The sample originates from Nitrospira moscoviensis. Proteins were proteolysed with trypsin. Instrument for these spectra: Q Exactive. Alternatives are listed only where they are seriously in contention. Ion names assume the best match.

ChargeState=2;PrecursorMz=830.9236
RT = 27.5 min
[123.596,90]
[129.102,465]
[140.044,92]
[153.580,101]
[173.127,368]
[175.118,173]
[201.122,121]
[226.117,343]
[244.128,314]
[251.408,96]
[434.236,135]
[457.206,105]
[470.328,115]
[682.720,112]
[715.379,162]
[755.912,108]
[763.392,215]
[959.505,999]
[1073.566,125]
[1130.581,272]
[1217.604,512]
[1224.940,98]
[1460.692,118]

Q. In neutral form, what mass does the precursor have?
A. 1659.833 Da [(m/z − 1.00728) × 2].

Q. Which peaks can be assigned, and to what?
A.
175.118	y1
434.236	y4
763.392	y7
959.505	y9
1073.566	y10
1130.581	y11
1217.604	y12
201.122	b2
173.127	a2
244.128	internal-DK

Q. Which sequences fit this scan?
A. SIDKSGNPVTVETTGR (prob. 0.99)